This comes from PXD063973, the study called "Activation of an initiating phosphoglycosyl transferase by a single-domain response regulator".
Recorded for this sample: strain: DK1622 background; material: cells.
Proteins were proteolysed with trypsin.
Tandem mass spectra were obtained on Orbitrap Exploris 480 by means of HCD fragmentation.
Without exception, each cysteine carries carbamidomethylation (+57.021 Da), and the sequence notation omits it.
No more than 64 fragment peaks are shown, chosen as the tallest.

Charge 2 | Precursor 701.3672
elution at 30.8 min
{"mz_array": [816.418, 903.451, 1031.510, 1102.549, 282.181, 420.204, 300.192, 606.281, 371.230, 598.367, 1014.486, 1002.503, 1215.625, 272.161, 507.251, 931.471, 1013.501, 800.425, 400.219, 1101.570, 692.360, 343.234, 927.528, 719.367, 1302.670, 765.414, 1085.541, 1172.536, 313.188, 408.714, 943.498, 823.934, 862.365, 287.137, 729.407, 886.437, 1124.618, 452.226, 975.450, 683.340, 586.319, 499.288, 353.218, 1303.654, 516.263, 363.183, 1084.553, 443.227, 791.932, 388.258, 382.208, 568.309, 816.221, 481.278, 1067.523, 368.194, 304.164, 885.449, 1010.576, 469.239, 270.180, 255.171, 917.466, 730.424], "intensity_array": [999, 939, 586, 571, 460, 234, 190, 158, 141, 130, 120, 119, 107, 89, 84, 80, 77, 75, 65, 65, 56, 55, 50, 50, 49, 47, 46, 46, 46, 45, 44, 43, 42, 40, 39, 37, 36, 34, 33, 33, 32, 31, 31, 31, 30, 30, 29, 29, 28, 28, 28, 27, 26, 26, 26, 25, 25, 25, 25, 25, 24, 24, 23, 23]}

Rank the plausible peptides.
1) VSLAQSPLWGMGR, confident, 99%

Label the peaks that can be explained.
ion	m/z
y3	363.183
y4	420.204
y5	606.281
y6	719.367
y7	816.418
y7++	408.714
y8	903.451
y8++	452.226
y9	1031.510
y9++	516.263
y10	1102.549
y11	1215.625
y12	1302.670
b3	300.192
b4	371.230
b5	499.288
b6	586.319
y8-H2O	885.449
y8-H2O++	443.227
y9-H2O	1013.501
y9-NH3	1014.486
y9-H2O++	507.251
b3-H2O	282.181
b4-H2O	353.218
b5-H2O	481.278
b6-H2O	568.309
a4	343.234
parent-H2O++	692.360
internal SLA	272.161
internal AQS	287.137
internal LAQ	313.188
internal SLAQ	400.219
Apparently also in the isolation window: SLVVAMSDPLNVR (2+), giving y5 598.367, y7 800.425, y8 931.471, y9 1002.503, y10 1101.570